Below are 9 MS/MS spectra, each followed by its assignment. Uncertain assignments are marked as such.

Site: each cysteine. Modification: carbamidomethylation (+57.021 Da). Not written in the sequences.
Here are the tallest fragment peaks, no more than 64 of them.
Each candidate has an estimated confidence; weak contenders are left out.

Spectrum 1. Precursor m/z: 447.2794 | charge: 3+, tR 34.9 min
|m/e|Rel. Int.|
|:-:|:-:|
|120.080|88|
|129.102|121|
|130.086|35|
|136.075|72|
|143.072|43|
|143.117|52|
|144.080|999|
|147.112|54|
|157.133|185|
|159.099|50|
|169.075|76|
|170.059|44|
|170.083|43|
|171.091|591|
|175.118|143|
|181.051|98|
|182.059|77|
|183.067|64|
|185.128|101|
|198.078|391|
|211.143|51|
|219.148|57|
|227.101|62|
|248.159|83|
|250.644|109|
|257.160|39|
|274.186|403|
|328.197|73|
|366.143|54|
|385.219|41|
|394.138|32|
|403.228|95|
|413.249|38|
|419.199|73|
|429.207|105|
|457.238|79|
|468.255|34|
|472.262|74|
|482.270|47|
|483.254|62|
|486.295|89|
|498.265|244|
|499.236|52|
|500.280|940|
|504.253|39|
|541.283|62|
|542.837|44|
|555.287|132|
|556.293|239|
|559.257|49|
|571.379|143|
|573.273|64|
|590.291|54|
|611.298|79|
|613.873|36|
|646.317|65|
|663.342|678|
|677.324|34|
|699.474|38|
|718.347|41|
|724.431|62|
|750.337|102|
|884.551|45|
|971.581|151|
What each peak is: a2 (157.13) | y9 (971.58) | y5 (571.38) | y1-18 (129.10) | b2 (185.13) | y9^2 (486.30) | y2 (248.16) | y1 (147.11) | y8 (884.55) | y10^2 (542.84) | y6 (699.47) | y12^2 (613.87) | y1-17 (130.09)
ID: LAAISGQKPLITK, fairly high
Calculated mass: 1338.8235 Da; Explained intensity: 13%; Order taken from the database: G6-Q7, P9-I11

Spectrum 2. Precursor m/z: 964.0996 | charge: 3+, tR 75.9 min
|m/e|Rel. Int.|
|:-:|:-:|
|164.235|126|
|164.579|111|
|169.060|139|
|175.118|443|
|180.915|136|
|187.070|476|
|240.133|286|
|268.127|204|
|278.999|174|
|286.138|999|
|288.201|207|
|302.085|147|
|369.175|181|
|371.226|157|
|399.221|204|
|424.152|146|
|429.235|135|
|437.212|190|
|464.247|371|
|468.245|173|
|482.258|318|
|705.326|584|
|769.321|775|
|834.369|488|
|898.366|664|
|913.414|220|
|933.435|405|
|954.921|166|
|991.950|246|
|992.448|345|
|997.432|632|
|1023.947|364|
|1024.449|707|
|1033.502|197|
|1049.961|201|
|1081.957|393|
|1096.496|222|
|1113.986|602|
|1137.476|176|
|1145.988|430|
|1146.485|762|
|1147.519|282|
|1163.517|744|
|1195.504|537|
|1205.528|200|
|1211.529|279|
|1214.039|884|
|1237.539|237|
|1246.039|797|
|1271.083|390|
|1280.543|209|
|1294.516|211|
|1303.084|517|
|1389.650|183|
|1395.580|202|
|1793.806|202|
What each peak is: b3 (286.14) | y6 (769.32) | y20^2 (1146.49) | y18^2 (1024.45) | y7 (898.37) | y8 (997.43) | y6-64 (705.33) | y23^2 (1303.08) | y7-64 (834.37) | b2 (187.07) | y1 (175.12) | y8-64 (933.44) | y19^2 (1081.96) | y23-64^2 (1271.08) | y18-64^2 (992.45) | b5-18 (482.26) | y10 (1211.53) | y22-18^2 (1237.54) | y9 (1096.50) | b4 (399.22) | b3-18 (268.13) | y19-64^2 (1049.96) | y3 (437.21) | y12-64 (1389.65) | y20-18^2 (1137.48) | a4 (371.23) | b2-18 (169.06)
ID: EGVITVEDGTGLEDELDVVEGM[+15.9949]QFDR with a sodium ion in place of a proton (+21.982 Da); the site is not settled, fairly high

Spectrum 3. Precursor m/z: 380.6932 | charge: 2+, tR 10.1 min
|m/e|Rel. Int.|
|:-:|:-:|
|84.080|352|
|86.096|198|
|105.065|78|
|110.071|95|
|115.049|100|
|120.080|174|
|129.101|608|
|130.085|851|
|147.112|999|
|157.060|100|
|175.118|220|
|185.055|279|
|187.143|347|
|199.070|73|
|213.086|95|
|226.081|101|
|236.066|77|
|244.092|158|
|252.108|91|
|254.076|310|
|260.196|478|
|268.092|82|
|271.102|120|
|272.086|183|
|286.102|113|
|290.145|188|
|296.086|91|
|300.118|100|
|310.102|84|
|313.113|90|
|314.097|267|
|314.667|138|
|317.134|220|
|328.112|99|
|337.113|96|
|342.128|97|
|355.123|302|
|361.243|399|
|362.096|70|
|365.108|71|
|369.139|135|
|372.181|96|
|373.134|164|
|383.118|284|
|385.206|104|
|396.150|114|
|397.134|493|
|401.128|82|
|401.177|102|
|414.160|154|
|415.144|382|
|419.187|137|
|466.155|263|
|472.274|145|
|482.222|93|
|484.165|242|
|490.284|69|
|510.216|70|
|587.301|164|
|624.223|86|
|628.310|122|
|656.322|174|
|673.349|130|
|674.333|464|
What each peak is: y1 (147.11) | y1-17 (130.09) | y1-18 (129.10) | y2 (260.20) | y3 (361.24) | imm K-17 (84.08) | b3-17 (254.08) | b4-17 (383.12) | b2-17 (185.06) | b5-17 (484.17) | imm L/I (86.10) | y6-17 (656.32) | internal NS[-18.0106]ET (414.16) | y4-18 (472.27) | y6 (673.35) | b3 (271.10) | internal S[-18.0106]ET (300.12) | prec-17^2 (372.18) | internal NS[-18.0106]E (313.11) | y4 (490.28)
ID: SNS[-18.0106]ETIK, medium; SNSE[-18.0106]TIK, very low

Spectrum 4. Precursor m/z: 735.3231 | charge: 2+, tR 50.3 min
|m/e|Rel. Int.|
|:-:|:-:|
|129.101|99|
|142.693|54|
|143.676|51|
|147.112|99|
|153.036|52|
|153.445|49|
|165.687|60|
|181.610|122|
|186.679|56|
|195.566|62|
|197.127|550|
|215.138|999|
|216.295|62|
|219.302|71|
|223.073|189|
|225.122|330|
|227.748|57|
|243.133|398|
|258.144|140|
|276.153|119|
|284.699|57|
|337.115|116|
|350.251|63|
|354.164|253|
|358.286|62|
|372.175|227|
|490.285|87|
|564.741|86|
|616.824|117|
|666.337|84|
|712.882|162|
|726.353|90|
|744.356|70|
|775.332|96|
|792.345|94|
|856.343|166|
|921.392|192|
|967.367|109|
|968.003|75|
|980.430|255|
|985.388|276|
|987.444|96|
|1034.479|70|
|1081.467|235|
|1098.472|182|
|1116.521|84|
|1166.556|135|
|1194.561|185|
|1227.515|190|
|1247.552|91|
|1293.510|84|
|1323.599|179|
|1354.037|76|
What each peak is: a2 (215.14) | b2 (243.13) | b2-18 (225.12) | y8 (985.39) | b3-18 (354.16) | b3 (372.18) | y8-64 (921.39) | y10 (1227.52) | y2 (223.07) | y9 (1098.47) | y7 (856.34) | y3 (337.12) | y7-64 (792.35) | y9-64 (1034.48)
ID: EIELEDKFENM[+15.9949]G, high
Calculated mass: 1468.6392 Da; Explained intensity: 46%; Order taken from the database: E1-I2, D6-E9, M11-G12

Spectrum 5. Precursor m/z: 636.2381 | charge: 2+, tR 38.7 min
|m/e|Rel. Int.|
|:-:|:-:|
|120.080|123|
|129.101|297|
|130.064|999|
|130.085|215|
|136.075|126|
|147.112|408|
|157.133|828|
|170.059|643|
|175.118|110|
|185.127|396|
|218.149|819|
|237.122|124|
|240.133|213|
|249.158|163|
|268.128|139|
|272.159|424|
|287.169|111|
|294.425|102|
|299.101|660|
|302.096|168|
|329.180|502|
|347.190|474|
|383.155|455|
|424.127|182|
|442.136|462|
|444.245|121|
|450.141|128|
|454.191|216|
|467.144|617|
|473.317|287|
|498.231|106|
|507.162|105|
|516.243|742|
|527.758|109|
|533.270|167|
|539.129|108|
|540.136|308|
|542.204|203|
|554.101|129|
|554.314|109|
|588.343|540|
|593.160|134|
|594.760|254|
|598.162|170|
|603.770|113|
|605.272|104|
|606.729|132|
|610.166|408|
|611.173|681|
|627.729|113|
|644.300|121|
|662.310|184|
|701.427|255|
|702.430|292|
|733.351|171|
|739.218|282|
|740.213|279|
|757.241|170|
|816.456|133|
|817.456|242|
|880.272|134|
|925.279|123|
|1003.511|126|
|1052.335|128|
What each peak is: a2 (157.13) | y2 (218.15) | y4-17 (516.24) | y3-18 (329.18) | y3 (347.19) | y1 (147.11) | b6 (610.17) | b2 (185.13) | y1-18 (129.10) | y1-17 (130.09) | y5 (662.31) | y6 (733.35) | y4 (533.27) | b8 (925.28) | y5-18 (644.30) | prec-17^2 (627.73) | b5 (539.13)
ID: ALEGDAEWEAK and an iron(III) ion in place of three protons (+52.911 Da), position not fixed by the fragments, fairly high

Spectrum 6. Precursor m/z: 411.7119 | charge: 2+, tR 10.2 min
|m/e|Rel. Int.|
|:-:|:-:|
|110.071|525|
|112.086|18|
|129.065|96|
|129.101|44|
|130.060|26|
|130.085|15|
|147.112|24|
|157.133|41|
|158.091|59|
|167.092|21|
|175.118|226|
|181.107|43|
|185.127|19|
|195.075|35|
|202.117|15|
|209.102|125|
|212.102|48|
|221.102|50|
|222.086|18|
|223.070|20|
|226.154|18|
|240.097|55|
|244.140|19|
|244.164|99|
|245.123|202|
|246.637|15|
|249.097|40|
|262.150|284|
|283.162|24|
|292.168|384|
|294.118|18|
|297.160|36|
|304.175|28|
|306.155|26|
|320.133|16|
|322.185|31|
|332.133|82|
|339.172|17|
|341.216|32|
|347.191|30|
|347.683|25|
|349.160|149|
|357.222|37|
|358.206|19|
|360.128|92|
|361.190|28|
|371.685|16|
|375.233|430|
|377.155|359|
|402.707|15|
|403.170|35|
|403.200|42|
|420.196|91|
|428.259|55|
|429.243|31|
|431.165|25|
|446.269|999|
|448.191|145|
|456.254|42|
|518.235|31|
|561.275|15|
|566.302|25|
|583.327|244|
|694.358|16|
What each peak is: y4 (446.27) | imm H (110.07) | y3 (375.23) | y5^2 (292.17) | b3 (377.16) | y2 (262.15) | y5 (583.33) | y1 (175.12) | y2-17 (245.12) | a3 (349.16) | b4 (448.19) | internal HA (209.10) | b3-17 (360.13) | a4 (420.20) | y1-17 (158.09) | b2 (240.10) | y4-18 (428.26) | a2 (212.10) | internal HA-28 (181.11) | prec-17^2 (403.20) | internal AI-28 (157.13) | y3-18 (357.22) | y4-17 (429.24) | internal HAI (322.19) | y6-18^2 (347.19) | y6-17^2 (347.68) | b4-17 (431.17) | y5-17 (566.30) | y5-18^2 (283.16) | b2-17 (223.07) | internal AI (185.13) | y3-17 (358.21) | y2-18 (244.14) | b2-18 (222.09) | imm R-17 (112.09) | y6-17 (694.36) | prec-18^2 (402.71) | b5 (561.28)
ID: [-18.0106]-EQHAISR, medium

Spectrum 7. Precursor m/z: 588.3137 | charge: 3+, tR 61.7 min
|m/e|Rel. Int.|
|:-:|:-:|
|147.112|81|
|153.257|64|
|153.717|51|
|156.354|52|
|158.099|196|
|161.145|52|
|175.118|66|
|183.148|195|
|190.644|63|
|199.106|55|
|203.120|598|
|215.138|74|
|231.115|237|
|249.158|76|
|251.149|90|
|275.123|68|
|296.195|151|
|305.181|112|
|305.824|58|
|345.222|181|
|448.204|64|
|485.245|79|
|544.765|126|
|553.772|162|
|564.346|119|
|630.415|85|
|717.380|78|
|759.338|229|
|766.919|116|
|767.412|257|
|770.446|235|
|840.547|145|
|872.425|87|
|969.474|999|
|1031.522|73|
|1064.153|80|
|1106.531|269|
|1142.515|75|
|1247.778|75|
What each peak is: y9 (969.47) | a2 (203.12) | y10 (1106.53) | b2 (231.12) | y7 (759.34) | y3 (345.22) | y10^2 (553.77) | y10-18^2 (544.77) | y14^2 (766.92) | internal IH (251.15) | y8 (872.43) | y9^2 (485.25) | y13^2 (717.38) | internal TL (215.14) | y1 (175.12)
ID: MVVTLIHPIAMD[-18.0106]DGLR, low; MVVTLIHPIAMDD[-18.0106]GLR, low

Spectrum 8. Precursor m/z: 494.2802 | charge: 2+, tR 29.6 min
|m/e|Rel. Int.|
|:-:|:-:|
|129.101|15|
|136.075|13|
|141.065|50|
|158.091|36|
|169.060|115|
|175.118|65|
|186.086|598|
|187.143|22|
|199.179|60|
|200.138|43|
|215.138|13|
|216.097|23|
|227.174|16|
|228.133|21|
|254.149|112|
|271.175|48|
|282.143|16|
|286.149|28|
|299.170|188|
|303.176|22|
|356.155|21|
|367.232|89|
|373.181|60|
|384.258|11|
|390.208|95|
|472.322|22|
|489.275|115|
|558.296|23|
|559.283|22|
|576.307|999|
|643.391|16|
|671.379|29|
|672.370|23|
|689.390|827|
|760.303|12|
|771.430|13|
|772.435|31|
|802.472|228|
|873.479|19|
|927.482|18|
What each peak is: y5 (576.31) | y6 (689.39) | b2 (186.09) | y7 (802.47) | b3 (299.17) | y4 (489.28) | b2-17 (169.06) | y3 (390.21) | y1 (175.12) | y3-17 (373.18) | internal II-28 (199.18) | a3 (271.18) | internal NI-28 (200.14) | a2 (158.09) | y6-18 (671.38) | y2-17 (286.15) | internal SQ (216.10) | y5-18 (558.30) | y6-17 (672.37) | y5-17 (559.28) | y2 (303.18) | internal NI (228.13) | internal II (227.17) | b3-17 (282.14)
ID: ANIISVSQR, high
Calculated mass: 986.5509 Da; Explained intensity: 89%; Order taken from the database: A1-N2

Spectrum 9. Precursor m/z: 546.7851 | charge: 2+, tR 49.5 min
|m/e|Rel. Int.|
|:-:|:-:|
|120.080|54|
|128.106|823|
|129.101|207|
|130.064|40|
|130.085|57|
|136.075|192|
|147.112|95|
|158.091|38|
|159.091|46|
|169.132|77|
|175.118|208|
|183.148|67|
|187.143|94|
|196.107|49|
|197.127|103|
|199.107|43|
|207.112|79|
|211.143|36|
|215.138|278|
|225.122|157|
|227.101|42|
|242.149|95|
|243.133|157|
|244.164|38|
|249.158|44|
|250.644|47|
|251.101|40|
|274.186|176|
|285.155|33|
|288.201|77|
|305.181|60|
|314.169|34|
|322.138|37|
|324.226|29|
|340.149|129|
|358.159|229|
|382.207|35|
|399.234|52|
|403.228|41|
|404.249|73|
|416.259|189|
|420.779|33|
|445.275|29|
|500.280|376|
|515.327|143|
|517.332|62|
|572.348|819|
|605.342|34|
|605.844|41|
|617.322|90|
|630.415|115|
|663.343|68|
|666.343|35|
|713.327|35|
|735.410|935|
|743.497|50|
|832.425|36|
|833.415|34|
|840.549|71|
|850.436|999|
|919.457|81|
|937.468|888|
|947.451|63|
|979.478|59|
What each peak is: y7 (850.44) | y6 (735.41) | y8 (937.47) | a1 (128.11) | y5 (572.35) | a2 (215.14) | b3 (358.16) | y1 (175.12) | imm Y (136.08) | y3 (416.26) | b2 (243.13) | b2-18 (225.12) | y4 (515.33) | b3-18 (340.15) | internal QL (242.15) | y8-18 (919.46) | y2 (288.20) | y3-17 (399.23) | y1-17 (158.09) | y7-18 (832.43) | y7-17 (833.42) | internal GVQ (285.16)
ID: [+42.0106]-LSDYGVQLR, medium

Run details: Peptides were generated by digestion with trypsin. Which instrument and fragmentation? Orbitrap Fusion Lumos and HCD.